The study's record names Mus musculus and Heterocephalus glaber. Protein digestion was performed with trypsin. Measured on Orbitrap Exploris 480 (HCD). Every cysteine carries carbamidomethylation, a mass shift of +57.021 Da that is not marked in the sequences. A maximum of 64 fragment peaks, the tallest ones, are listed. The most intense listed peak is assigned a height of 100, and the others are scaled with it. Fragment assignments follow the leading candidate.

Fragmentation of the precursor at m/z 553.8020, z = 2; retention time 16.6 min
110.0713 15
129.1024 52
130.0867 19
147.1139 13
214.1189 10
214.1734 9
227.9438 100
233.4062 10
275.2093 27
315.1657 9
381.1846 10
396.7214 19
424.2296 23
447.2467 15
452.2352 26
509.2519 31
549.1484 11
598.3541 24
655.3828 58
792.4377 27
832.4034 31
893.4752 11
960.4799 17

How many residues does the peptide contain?
The peptide is 11 residues long.

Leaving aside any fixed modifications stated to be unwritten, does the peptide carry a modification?
No modifications to list.

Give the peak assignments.
imm H = 110.0713; y1-H2O+ = 129.1024; y1-NH3+ = 130.0867; y1+ = 147.1139; b3+ = 214.1189; y2+ = 275.2093; b4+ = 315.1657; y7++ = 396.7214; y8++ = 447.2467; b6+ = 509.2519; y5+ = 598.3541; y6+ = 655.3828; y7+ = 792.4377; b9+ = 832.4034; y8+ = 893.4752; b10+ = 960.4799

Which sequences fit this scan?
GGVTHGPPEKK
Match probability: 99%